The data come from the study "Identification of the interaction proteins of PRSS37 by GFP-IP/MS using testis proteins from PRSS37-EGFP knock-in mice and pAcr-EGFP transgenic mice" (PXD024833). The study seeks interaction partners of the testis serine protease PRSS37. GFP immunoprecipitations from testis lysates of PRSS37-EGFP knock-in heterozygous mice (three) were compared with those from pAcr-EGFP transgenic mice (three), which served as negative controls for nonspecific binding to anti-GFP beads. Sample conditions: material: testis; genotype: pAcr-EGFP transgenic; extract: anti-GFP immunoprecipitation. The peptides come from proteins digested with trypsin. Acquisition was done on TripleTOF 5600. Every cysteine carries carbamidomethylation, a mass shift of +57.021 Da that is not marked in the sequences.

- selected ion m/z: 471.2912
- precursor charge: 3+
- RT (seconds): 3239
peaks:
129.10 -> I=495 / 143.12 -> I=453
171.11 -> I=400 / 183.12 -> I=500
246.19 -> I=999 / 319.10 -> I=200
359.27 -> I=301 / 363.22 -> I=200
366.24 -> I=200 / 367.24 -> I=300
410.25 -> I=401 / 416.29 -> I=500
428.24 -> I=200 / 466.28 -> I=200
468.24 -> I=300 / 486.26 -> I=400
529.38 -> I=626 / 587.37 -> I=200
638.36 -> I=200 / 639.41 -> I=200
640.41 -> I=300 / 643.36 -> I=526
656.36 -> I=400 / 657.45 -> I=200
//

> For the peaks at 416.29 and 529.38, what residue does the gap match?
Taking the difference yields 113.09, in agreement with leucine or isoleucine (L/I), residue mass 113.08.

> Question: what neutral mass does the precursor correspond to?
Multiplying (m/z − 1.00728) by 3 gives a neutral mass of 1410.852 Da.

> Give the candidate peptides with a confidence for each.
GLKEVEVQLGIVK - very high

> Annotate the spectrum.
* 129.10 = y1-H2O
* 143.12 = a2
* 171.11 = b2
* 246.19 = y2
* 359.27 = y3
* 416.29 = y4
* 486.26 = int. KEVE
* 529.38 = y5
* 638.36 = b6-H2O
* 640.41 = y6-NH3
* 656.36 = b6

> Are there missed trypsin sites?
1: after K3.

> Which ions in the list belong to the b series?
b2 and b6.

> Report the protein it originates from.
Coiled-coil domain-containing protein 39 (Ccdc39, Q9D5Y1), residues 387 to 399.